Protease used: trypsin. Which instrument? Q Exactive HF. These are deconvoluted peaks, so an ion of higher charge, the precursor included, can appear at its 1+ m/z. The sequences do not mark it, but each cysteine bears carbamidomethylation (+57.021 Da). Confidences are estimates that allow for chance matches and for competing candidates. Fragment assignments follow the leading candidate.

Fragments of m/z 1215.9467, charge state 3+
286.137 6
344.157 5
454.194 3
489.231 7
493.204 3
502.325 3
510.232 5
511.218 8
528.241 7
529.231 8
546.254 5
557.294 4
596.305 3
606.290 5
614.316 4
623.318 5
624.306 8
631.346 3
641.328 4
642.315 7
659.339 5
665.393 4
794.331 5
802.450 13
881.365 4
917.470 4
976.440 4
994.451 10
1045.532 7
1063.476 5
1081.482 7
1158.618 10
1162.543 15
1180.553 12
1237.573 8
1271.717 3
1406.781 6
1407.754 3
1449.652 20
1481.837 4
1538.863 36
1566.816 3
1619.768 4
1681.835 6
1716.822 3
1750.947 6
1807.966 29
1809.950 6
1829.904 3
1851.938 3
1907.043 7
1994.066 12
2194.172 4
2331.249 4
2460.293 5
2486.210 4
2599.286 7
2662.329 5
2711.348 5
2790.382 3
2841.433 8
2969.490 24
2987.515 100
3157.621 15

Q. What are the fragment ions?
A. 2987.515 y27, 1538.863 y13, 1807.966 y16, 2969.490 y27-H2O, 3157.621 y29, 802.450 y6, 1994.066 y18, 1158.618 y9, 529.231 b6-NH3, 528.241 b6-H2O, 642.315 b7-NH3, 1045.532 y8, 489.231 b5, 1907.043 y17, 1750.947 y15, 286.137 b3-H2O, 2662.329 y24, 2711.348 b27-H2O, 546.254 b6, 659.339 b7, 2460.293 y22, 344.157 TNAG internal, 2331.249 y21, 665.393 y5, 641.328 b7-H2O, 1481.837 y12, 2194.172 y20, 917.470 y7, 502.325 y4, 631.346 a7, 1271.717 y10

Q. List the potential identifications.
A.
#1 TTTNAGIPVESDEHSLSVGPDGPLLLQDHYLIEK [almost certain, 99%]

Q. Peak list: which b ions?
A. b5, b6 and b7.

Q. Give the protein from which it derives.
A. Catalase (katA2, A0ABY3YZ29), residues 11 to 44.

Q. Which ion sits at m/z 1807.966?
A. Ion: y16. m/z: 1807.966. Corresponds to the last 16 residues (GPDGPLLLQDHYLIEK), charge 1+.